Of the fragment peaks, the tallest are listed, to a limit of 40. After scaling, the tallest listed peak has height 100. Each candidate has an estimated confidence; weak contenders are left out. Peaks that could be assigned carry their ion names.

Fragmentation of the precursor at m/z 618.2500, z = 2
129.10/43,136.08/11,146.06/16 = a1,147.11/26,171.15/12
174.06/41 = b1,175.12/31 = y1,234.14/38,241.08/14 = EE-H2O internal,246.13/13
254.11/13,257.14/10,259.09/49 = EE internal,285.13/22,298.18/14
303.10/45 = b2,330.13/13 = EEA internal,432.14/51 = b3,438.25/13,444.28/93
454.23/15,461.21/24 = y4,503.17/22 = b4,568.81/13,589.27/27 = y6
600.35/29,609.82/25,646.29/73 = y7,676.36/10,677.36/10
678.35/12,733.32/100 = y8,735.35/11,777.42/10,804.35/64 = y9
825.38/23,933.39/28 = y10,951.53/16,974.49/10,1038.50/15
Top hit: (+42.01)-MEEASGGAGNDR [99%]
Modified residues: acetylation on the N-terminus; Elemental formula: C46H74N16O22S; Monoisotopic mass: 1234.4884 Da; Share of listed intensity explained: 54%; Protein match: Vesicle-associated membrane protein 8 (Vamp8, G3HPZ0); Protein positions: 1-12; Protein's organism: Cricetulus griseus; Residues the ladder does not order: G7-A8, G9-D11

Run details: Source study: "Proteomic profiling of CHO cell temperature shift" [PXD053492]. The sample comes from Cricetulus griseus. Experimental condition: strain: CHO-K1 (monoclonal antibody producing); material: cells; medium: SFM-II; treatment: temperature shift to 31 °C. Digestion of the proteins employed trypsin. Fragmentation: HCD; instrument: Orbitrap Eclipse.